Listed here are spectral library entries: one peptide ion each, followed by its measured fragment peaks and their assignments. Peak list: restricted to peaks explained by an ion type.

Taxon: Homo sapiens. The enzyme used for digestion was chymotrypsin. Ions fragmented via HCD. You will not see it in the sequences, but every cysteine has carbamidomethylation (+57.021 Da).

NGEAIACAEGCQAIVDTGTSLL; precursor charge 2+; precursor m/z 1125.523
172.072 / 20 (b2)
245.187 / 22 (y2)
301.115 / 45 (b3)
355.126 / 32 (b4-NH3)
372.153 / 100 (b4)
457.242 / 20 (a5)
468.211 / 24 (b5-NH3)
485.238 / 47 (b5)
539.248 / 54 (b6-NH3)
556.275 / 38 (b6)
591.337 / 25 (y6)
706.364 / 21 (y7)
716.306 / 23 (b7)
787.343 / 21 (b8)
805.433 / 24 (y8)
899.362 / 19 (b9-NH3)
916.385 / 41 (b9)
1261.498 / 20 (b12)
1262.499 / 27 (b12 13C)
1315.519 / 21 (b13-NH3)
1332.535 / 58 (b13)
1333.537 / 89 (b13 13C)
1445.619 / 36 (b14)
1544.689 / 19 (b15)
Confidence: 0.99

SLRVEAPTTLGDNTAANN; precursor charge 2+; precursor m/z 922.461
186.088 / 16 (int AN)
230.078 / 23 (y2-NH3)
247.104 / 42 (y2)
301.115 / 13 (y3-NH3)
318.142 / 23 (y3)
357.226 / 12 (b3)
372.153 / 6 (y4-NH3)
388.148 / 6 (int GDNT)
389.180 / 10 (y4)
456.295 / 7 (b4)
473.201 / 7 (y5-NH3)
490.228 / 6 (y5)
585.338 / 47 (b5)
628.380 / 10 (a6)
656.375 / 90 (b6)
719.373 / 34 (b14-H2O++)
728.378 / 34 (b14++)
754.891 / 19 (b15-H2O++)
759.293 / 10 (y8-NH3)
763.897 / 11 (b15++)
776.320 / 10 (y8)
790.410 / 6 (b16-H2O++)
790.906 / 8 (b16-NH3++)
799.416 / 10 (b16++)
854.476 / 27 (b8)
889.404 / 7 (y9)
913.954 / 7 (precursor-NH3++)
937.514 / 9 (b9-H2O)
955.524 / 36 (b9)
1040.613 / 28 (a10)
1068.608 / 100 (b10)
1125.630 / 22 (b11)
1171.527 / 9 (y12-NH3)
1188.553 / 19 (y12)
1240.658 / 40 (b12)
1259.591 / 6 (y13)
1354.701 / 24 (b13)
1427.753 / 9 (a14)
1455.748 / 24 (b14)
1498.790 / 13 (a15)
1526.786 / 44 (b15)
1569.827 / 12 (a16)
1597.823 / 43 (b16)
Confidence: 0.99

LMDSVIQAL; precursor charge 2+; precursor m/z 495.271
101.071 / 32 (imm. Q)
132.102 / 100 (y1)
172.108 / 4 (int QA-CO)
187.108 / 5 (int SV)
200.103 / 8 (int QA)
203.067 / 4 (int DS)
203.139 / 78 (y2)
213.160 / 4 (int VI)
217.137 / 36 (a2)
242.150 / 34 (int IQ)
245.132 / 16 (b2)
247.075 / 4 (int MD)
282.182 / 15 (int SVI-H2O)
284.125 / 22 (int DSV-H2O)
300.193 / 9 (int SVI)
302.135 / 24 (int DSV)
313.188 / 40 (y3-H2O)
314.172 / 8 (y3-NH3)
316.097 / 9 (int MDS-H2O)
331.198 / 12 (y3)
334.108 / 6 (int MDS)
360.160 / 21 (b3)
415.220 / 31 (int DSVI)
429.181 / 17 (b4-H2O)
433.176 / 11 (int MDSV)
447.192 / 15 (b4)
518.266 / 26 (a5)
528.250 / 41 (b5-H2O)
546.260 / 62 (b5)
631.349 / 5 (a6)
641.334 / 12 (b6-H2O)
659.344 / 18 (b6)
769.392 / 5 (b7-H2O)
787.403 / 9 (b7)
858.440 / 5 (b8)
Confidence: 0.99

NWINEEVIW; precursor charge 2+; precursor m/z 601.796
159.092 / 23 (imm. W)
205.098 / 100 (y1)
213.160 / 3 (int VI)
228.135 / 3 (int IN)
244.093 / 8 (int NE)
273.135 / 16 (a2)
301.130 / 22 (b2)
318.182 / 30 (y2)
357.178 / 3 (int INE)
358.162 / 4 (int EEV)
373.136 / 15 (int NEE)
397.188 / 3 (b3-NH3)
414.215 / 27 (b3)
472.205 / 16 (int NEEV)
486.221 / 7 (int INEE)
511.231 / 3 (b4-NH3)
528.258 / 5 (b4)
543.257 / 3 (int WINE)
640.273 / 5 (b5-NH3)
657.300 / 14 (b5)
768.333 / 3 (b6-H2O)
769.316 / 11 (b6-NH3)
771.369 / 4 (y6-H2O)
786.343 / 22 (b6)
857.416 / 5 (a7)
868.385 / 23 (b7-NH3)
885.411 / 19 (b7)
981.469 / 6 (b8-NH3)
998.493 / 3 (b8)
Confidence: 0.99

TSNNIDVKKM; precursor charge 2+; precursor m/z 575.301
150.059 / 22 (y1)
161.092 / 77 (a2)
171.077 / 10 (b2-H2O)
189.087 / 62 (b2)
202.083 / 15 (int SN)
228.171 / 18 (int VK)
229.094 / 31 (int NN)
257.198 / 36 (int KK)
261.127 / 12 (y2-NH3)
278.154 / 96 (y2)
285.120 / 11 (b3-H2O)
303.131 / 9 (b3)
316.126 / 9 (int SNN)
343.162 / 13 (int NID)
356.266 / 12 (int VKK)
400.148 / 19 (b4-NH3)
406.249 / 64 (y3)
417.174 / 45 (b4)
442.231 / 10 (int NIDV)
457.205 / 16 (int NNID)
471.294 / 27 (int DVKK)
472.749 / 17 (y8-NH3++)
481.262 / 55 (y8++)
500.776 / 9 (b9++)
502.264 / 17 (a5)
505.318 / 45 (y4)
513.232 / 18 (b5-NH3)
516.266 / 12 (y9-NH3++)
524.778 / 65 (y9++)
530.259 / 29 (b5)
566.297 / 28 (precursor-H2O++)
566.790 / 32 (precursor-NH3++)
620.345 / 100 (y5)
628.259 / 9 (b6-NH3)
645.285 / 18 (b6)
727.328 / 11 (b7-NH3)
733.429 / 53 (y6)
744.353 / 12 (b7)
830.448 / 10 (y7-NH3)
847.472 / 58 (y7)
944.489 / 26 (y8-NH3)
961.515 / 74 (y8)
1031.521 / 9 (y9-NH3)
1048.548 / 14 (y9)
Confidence: 0.99